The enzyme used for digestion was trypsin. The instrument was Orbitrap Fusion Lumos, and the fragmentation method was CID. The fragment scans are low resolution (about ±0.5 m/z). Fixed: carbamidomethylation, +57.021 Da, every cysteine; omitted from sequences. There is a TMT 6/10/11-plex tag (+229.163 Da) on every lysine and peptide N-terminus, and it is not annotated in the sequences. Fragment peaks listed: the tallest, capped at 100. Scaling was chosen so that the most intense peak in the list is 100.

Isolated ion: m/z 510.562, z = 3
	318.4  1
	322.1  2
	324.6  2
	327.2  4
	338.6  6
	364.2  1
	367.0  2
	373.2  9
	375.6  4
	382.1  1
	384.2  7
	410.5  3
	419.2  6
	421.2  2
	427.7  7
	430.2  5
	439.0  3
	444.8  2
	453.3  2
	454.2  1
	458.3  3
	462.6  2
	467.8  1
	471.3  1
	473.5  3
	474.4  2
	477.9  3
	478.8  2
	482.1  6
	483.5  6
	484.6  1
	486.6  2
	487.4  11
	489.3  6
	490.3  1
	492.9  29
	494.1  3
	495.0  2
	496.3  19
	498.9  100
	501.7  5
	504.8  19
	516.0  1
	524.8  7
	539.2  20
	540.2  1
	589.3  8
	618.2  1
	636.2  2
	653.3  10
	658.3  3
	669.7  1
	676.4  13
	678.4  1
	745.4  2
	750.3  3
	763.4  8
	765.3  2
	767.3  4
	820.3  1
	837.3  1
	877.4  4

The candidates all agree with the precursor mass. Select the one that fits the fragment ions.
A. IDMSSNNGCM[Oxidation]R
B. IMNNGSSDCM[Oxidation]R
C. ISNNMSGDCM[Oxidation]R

A
b and y ions that find a matching peak: 14 for A, 4 for B and 6 for C.

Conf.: 0.99
Identified fragments: 327.2 (y5^2+), 373.2 (b5-H2O^2+), 384.2 (y6^2+), 427.7 (y7^2+), 458.3 (b2), 482.1 (y3), 487.4 (b7-H2O^2+), 496.3 (b7^2+), 504.8 (p-H2O^3+), 524.8 (b8^2+), 539.2 (y4), 540.2 (y4 isotope), 589.3 (b3), 653.3 (y5), 658.3 (b4-H2O), 676.4 (b4), 750.3 (y6-NH3), 763.4 (b5), 767.3 (y6), 877.4 (b6)